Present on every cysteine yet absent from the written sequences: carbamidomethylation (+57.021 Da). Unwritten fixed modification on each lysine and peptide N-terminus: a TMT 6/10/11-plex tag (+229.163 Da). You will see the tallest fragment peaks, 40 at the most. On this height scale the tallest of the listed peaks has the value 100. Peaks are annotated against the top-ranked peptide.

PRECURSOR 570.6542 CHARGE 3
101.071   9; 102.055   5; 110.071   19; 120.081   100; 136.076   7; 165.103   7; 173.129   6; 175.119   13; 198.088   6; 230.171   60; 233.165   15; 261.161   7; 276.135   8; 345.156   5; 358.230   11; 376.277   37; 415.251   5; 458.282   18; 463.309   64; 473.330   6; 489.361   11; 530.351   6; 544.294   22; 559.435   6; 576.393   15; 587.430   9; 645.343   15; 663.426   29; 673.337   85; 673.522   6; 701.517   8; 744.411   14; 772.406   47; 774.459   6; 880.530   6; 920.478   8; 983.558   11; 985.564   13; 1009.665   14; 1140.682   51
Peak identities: imm(Q) (101.071), imm(E) (102.055), imm(F) (120.081), cleaved tag (230.171), internal FQ (276.135), b1 (358.230), y1 (376.277), b2 (415.251), y2 (463.309), b3 (544.294), y3 (576.393), a4 (645.343), y4 (663.426), b4 (673.337), a5 (744.411), b5 (772.406), y5-NH3 (774.459)
Candidates:
  QGEEVFQSLSK | 99%
Theoretical neutral mass: 1708.9401 Da; Mass error: +0.4 ppm; Matched intensity: 67%; Bonds covered: 9 of 10; Protein: Stalled ribosome sensor GCN1 (GCN1, Q92616); Residues: 2624-2634; Species: Homo sapiens; Order taken from the database: F6-Q7

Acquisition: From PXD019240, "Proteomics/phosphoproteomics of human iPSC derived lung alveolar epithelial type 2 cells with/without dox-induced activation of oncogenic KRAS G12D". Taxon: Homo sapiens. Sample conditions: strain: iPSC line with NKX2-1 GFP and SFTPC tdTomato reporters; material: iPSC-derived alveolar epithelial type 2 cells; genotype: doxycycline-inducible KRAS G12D in AAVS1; extract: whole proteome; tmt mix: doxycycline vs vehicle. The digesting enzyme was trypsin. The data come from Q Exactive HF-X. The software merged each recognised isotope cluster into one peak at charge 1.